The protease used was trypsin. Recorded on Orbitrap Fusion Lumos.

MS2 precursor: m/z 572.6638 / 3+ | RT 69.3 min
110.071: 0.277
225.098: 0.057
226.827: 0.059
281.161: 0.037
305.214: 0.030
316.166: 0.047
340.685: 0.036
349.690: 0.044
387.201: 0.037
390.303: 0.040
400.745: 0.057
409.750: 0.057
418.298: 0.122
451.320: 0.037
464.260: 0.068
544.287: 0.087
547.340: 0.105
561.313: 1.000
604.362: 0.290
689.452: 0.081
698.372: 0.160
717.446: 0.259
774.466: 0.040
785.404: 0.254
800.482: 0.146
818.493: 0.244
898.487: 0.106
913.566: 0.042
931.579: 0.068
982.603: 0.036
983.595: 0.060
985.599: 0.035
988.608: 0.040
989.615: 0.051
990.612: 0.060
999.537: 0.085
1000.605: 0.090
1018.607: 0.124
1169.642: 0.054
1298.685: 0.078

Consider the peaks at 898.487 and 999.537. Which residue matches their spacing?
That is a gap of 101.050, so it matches threonine (T) (residue mass 101.048).

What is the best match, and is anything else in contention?
[TMTpro]-IEGLTLSHPAFAR
P(correct): 99%

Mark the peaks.
110.071 [immonium H]; 225.098 [int SH]; 281.161 [y5²⁺]; 305.214 [intact tag]; 316.166 [int PAF]; 349.690 [y6²⁺]; 387.201 [int PAFA]; 390.303 [a1]; 418.298 [b1]; 464.260 [y4]; 544.287 [y5-NH3]; 547.340 [b2]; 561.313 [y5]; 604.362 [b3]; 689.452 [a4]; 698.372 [y6]; 717.446 [b4]; 785.404 [y7]; 800.482 [b5-H2O]; 818.493 [b5]; 898.487 [y8]; 913.566 [b6-H2O]; 931.579 [b6]; 990.612 [a7]; 999.537 [y9]; 1000.605 [b7-H2O]; 1018.607 [b7]; 1169.642 [y11]; 1298.685 [y12]

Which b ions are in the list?
b1, b2, b3, b4, b5, b6 and b7.

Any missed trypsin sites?
Missed cleavages: none.